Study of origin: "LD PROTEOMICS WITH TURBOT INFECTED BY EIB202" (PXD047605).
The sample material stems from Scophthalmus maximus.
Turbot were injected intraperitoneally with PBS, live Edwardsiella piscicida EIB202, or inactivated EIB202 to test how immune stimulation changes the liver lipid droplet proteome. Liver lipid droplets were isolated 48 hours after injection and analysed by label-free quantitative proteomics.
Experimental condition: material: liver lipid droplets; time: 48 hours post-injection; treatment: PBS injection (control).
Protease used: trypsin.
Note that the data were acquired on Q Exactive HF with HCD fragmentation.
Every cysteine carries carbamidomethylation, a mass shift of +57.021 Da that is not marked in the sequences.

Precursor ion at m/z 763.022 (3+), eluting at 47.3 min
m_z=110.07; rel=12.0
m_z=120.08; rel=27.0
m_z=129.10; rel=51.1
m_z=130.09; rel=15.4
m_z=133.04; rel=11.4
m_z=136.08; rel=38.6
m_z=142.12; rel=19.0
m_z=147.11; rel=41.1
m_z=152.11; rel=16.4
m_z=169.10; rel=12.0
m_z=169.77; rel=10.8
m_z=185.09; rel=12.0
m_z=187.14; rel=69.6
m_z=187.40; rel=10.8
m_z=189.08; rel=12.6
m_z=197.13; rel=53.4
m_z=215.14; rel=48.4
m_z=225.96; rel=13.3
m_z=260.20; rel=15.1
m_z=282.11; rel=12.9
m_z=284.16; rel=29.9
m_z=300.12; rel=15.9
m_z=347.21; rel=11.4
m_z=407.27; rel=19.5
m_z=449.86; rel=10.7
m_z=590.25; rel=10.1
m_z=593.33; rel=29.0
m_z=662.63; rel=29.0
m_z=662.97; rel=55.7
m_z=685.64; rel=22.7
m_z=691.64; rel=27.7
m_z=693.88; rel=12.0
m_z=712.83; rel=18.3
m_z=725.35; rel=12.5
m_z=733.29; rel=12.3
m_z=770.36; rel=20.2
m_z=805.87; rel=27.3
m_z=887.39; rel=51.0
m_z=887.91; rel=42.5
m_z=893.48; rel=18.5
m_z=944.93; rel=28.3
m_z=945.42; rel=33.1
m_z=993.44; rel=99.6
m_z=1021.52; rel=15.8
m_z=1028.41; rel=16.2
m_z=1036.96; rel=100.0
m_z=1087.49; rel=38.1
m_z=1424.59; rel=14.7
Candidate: LTSPDYADCDKEEAVADFLK 0.99
Modified residues: only the fixed ones | Formula: C99H151N23O37S | Bonds covered: 13 of 19 | Measured neutral mass: 2286.044 Da
Identified fragments: 120.08 immonium F, 129.10 y1-H2O, 130.09 y1-NH3, 133.04 immonium C(cam), 136.08 immonium Y, 147.11 y1, 185.09 internal-SP, 187.14 a2, 197.13 b2-H2O, 215.14 b2, 260.20 y2, 282.11 internal-SPD-H2O, 284.16 b3-H2O, 300.12 internal-SPD, 407.27 y3, 593.33 y5, 662.63 y17+++, 662.97 y17+++ isotope, 691.64 y18+++, 712.83 y12++, 770.36 y13++, 805.87 y14++, 887.39 y15++, 944.93 y16++, 993.44 y17++, 1021.52 y9, 1036.96 y18++, 1087.49 y19++